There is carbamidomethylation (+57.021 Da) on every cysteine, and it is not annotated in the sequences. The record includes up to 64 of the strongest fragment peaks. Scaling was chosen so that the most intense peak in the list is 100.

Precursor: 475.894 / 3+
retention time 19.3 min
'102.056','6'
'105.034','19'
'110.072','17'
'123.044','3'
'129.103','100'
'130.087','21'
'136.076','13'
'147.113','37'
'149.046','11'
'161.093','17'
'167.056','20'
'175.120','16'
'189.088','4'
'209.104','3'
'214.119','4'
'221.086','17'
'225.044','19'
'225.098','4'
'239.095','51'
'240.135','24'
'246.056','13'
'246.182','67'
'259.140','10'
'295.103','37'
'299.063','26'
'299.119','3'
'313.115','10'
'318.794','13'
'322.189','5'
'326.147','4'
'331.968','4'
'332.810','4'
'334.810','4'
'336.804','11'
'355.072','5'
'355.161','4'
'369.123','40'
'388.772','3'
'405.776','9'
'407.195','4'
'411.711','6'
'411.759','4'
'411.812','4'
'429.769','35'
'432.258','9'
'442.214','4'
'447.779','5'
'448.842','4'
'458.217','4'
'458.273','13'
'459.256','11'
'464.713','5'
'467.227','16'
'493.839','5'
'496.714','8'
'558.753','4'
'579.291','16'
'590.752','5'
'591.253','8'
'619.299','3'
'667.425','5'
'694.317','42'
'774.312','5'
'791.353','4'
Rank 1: TSHAM[Oxidation]TEKYDVK [fairly high]
Modifications: oxidation on M5
Molecular formula: C60H96N16O22S
Calculated monoisotopic mass: 1424.6606 Da
Matched intensity: 34%
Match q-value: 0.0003
Precursor neutral mass: 1424.660 Da
Residues whose order the peaks leave open: A4-E7, K8-D10
Fragment annotation: y1-H2O (129.103), y2 (246.182), y1 (147.113), y1-NH3 (130.087), immonium H (110.072), a2 (161.093), immonium Y (136.076), immonium E (102.056), b7 (774.312), b10²⁺ (590.752), b2 (189.088), int KYD (407.195), b3 (326.147), y11³⁺ (442.214), y10²⁺ (619.299)

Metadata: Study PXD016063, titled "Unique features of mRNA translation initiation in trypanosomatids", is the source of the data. Organisms in this study: Leishmania tarentolae and Trypanosoma cruzi strain CL Brener. The study determines the cryo-EM structure of the 43S pre-initiation complex from Trypanosoma cruzi and compares features with mammals. Mass spectrometry identified the protein composition of purified initiation complexes, including a kinetoplastid-specific DDX60-like helicase. Protein digestion was performed with trypsin. Instrument for these spectra: Q Exactive.